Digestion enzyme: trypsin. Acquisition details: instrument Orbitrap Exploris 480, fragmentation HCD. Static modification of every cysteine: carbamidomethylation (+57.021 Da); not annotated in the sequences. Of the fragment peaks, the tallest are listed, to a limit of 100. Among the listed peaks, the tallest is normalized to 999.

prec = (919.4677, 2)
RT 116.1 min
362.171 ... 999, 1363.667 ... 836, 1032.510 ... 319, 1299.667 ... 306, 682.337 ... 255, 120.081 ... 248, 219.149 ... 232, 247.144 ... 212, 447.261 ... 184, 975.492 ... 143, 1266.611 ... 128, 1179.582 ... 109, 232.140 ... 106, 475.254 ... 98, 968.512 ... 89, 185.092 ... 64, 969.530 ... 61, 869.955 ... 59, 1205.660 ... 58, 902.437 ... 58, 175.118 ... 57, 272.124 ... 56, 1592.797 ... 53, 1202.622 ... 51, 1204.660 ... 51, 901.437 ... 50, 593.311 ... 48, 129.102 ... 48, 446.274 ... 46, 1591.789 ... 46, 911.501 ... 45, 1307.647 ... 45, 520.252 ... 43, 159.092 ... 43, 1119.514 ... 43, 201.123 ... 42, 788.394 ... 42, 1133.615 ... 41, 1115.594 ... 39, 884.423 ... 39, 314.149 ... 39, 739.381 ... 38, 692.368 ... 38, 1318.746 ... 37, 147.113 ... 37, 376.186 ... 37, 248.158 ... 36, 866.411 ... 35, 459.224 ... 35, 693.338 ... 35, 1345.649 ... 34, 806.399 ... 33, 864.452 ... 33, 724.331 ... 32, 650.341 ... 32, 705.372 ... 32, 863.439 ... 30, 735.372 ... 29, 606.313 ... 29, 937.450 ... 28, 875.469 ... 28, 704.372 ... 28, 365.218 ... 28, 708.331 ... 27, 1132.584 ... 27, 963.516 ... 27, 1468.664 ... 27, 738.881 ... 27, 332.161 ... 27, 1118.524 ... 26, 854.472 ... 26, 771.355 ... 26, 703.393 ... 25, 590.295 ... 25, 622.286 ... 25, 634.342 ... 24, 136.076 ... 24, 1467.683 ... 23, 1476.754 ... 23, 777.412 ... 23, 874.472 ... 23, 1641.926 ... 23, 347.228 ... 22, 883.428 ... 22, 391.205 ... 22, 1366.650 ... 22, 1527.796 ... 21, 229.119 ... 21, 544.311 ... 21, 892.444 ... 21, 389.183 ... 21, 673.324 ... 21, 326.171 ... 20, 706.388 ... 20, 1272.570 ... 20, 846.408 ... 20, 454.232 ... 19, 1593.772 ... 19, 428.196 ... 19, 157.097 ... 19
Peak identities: y1 at 175.118, y2 at 232.140, y4 at 446.274, y5 at 593.311, y6 at 692.368, y9 at 975.492, y10 at 1032.510, y11 at 1179.582, y11++ at 590.295, y12 at 1266.611, y13 at 1363.667, y13++ at 682.337, y14 at 1476.754, y14++ at 738.881, y15 at 1591.789, b2 at 247.144, b3 at 362.171, b4 at 475.254, b7 at 806.399, b8 at 863.439, y8-CH4SO at 854.472, y8-NH3 at 901.437, y10-CH4SO at 968.512, y12-CH4SO at 1202.622, y13-CH4SO at 1299.667, y13-H2O at 1345.649, y13-CH4SO++ at 650.341, y13-H2O++ at 673.324, b7-H2O at 788.394, b9-H2O at 902.437, a2 at 219.149, a4 at 447.261, int. PS-CO at 157.097, int. PS at 185.092, int. DL-CO at 201.123, int. DL at 229.119, int. PSF-H2O at 314.149, int. DLP at 326.171, int. PSF at 332.161, int. PSFG at 389.183, Imm-F at 120.081, y14++ M+1 at 739.381, y15 M+1 at 1592.797
Peptide: FVDLPSFGGPEVM[Oxidation]TIGR - 90%
Modifications: oxidation on M13
Formula: C83H128N20O25S
Calculated monoisotopic mass: 1836.9080 Da
Intensity explained: 75%
Backbone bonds with an ion: 12 of 16
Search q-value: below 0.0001
Measured neutral mass: 1836.921 Da